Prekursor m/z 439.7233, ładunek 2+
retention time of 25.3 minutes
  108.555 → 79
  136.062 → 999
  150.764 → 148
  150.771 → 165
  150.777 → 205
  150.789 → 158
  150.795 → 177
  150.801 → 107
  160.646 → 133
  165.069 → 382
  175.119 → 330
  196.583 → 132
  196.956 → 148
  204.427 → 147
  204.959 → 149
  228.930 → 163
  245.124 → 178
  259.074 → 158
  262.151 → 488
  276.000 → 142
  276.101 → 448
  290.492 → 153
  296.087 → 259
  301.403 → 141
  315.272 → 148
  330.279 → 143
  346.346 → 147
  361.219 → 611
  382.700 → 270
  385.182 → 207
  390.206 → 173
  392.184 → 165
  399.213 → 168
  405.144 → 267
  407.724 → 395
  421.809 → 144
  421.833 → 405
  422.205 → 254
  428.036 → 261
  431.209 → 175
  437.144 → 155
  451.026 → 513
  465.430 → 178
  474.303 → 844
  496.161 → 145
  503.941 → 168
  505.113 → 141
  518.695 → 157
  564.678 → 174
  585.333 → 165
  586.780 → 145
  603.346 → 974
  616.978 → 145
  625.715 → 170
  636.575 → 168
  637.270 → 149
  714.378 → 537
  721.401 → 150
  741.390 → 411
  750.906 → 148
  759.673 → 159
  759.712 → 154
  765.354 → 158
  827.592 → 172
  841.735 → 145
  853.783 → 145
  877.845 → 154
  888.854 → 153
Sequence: M(ox)QELVSR
Chance of being right: 0.99
PTMs: oxidation on M1
Error: -0.8 ppm
Matched intensity: 34%
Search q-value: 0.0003
Source protein: V-type proton ATPase subunit C (CHLRE_06g250250v5, A8HYU2)
Organism: Chlamydomonas reinhardtii
Order taken from the database: M1-Q2
Ion assignments: y1 = 175.119; y2-NH3 = 245.124; b2-NH3 = 259.074; y2 = 262.151; b2 = 276.101; y3 = 361.219; b3 = 405.144; p-CH4SO++ = 407.724; p-NH3++ = 431.209; y4 = 474.303; y5-H2O = 585.333; y5 = 603.346; y6-NH3 = 714.378

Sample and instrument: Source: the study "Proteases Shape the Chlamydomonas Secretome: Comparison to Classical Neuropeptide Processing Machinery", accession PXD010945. The sample is from Chlamydomonas reinhardtii. Protein digestion was performed with trypsin. The measurements were made on Orbitrap Fusion.